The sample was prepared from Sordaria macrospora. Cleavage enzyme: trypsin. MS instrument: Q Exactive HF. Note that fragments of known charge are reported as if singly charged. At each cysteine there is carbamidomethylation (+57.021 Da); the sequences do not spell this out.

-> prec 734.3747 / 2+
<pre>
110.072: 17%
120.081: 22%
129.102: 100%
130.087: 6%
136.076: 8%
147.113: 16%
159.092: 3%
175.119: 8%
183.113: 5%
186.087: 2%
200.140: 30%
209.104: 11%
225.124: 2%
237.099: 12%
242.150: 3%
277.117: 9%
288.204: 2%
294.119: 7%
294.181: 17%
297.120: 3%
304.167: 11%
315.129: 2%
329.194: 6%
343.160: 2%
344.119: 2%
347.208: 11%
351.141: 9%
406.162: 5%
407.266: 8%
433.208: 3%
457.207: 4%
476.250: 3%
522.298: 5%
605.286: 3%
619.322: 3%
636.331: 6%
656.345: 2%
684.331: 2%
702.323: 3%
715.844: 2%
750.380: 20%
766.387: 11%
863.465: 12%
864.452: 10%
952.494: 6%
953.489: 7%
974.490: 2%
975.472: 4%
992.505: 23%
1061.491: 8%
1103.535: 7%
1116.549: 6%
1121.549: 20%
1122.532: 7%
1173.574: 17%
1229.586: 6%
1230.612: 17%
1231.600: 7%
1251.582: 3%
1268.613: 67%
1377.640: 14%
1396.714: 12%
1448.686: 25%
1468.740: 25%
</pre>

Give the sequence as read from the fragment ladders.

Precursor m/z 734.3747, charge 2+, neutral mass 1466.735 Da.

In the y series, reading runs from the C-terminus and begins at water plus a proton (19.018):
y1 147.113: +128.095 = K
y2 294.181: +147.068 = F
y3 407.266: +113.085 = L/I
y4 522.298: +115.032 = D
y5 636.331: +114.033 = N
y6 750.380: +114.049 = N
y7 863.465: +113.085 = L/I
y8 992.505: +129.040 = E
y9 1121.549: +129.044 = E
y10 1268.613: +147.064 = F
y11 1396.714: +128.101 = K
Step from the last y ion to MH+: 71.03 = A

b series (read from the N-terminus; start 1.007, a proton):
b2 200.140: +199.133 = a mass that would fit A + K
b3 347.208: +147.068 = F
b4 476.250: +129.042 = E
b? 1061.491: +585.241 = an open gap
What remains between the final b ion and the whole peptide (MH+, less water)? 388.24 = an open gap

The matching peptide is AKFEELNNDLFK; 1466.741 Da is its calculated mass. Note that the steps do not separate L from I.

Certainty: near certain, 99%
Matched peaks:
147.113 y1
294.181 y2
407.266 y3
522.298 y4
636.331 y5
750.380 y6
863.465 y7
992.505 y8
1121.549 y9
1268.613 y10
1396.714 y11
200.140 b2
347.208 b3
476.250 b4
1061.491 b9
129.102 y1-18
130.087 y1-17
974.490 y8-18
975.472 y8-17
1103.535 y9-18
1251.582 y10-17
183.113 b2-17
329.194 b3-18
277.117 internal-FE
343.160 internal-NDL
344.119 internal-NND
406.162 internal-FEE
457.207 internal-LNND
120.081 immonium F